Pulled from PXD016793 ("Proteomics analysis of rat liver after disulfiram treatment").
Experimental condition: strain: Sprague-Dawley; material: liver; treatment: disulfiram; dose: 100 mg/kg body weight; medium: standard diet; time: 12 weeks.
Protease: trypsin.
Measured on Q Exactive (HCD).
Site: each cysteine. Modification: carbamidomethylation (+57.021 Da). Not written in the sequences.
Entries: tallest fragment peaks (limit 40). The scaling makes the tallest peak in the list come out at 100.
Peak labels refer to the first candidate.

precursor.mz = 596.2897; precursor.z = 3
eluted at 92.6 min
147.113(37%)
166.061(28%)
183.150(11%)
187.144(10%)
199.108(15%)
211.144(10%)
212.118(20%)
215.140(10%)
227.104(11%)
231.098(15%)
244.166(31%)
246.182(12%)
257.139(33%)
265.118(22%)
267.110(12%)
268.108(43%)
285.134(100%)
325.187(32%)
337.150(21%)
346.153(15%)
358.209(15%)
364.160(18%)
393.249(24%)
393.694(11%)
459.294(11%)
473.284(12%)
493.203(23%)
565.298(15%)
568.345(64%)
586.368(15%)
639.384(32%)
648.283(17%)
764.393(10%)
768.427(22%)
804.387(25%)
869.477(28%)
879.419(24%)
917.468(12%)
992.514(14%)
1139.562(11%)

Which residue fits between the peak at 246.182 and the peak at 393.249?
The peaks are 147.067 apart, matching phenylalanine (F) with residue mass 147.068.

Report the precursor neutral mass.
M = (m/z − 1.00728) × 3 = 1785.847 Da.

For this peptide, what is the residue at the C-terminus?
Lysine (K).

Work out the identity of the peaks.
y1 +K 147.113, y2 +V 246.182, y3 +F 393.249, y5 +GN[Deamidated] 565.298, y7 +AQ 764.393, y8 +D 879.419, y10 +FL 1139.562, b2 +FH 285.134, b5 +PEH 648.283, a2 257.139, int HPE-H2O 346.153, int HPE 364.160

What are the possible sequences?
FHPEHFLDAQGN[Deamidated]FVK
Reliability: 98%
Close rivals: none found

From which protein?
Cytochrome P450 2D26 (Cyp2d26, P10634), residues 418 to 432; the same sequence is also encoded elsewhere (other genes: 7).

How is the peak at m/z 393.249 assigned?
Assignment for m/z 393.249: y3, i.e. the last 3 residues (FVK), charge 1+.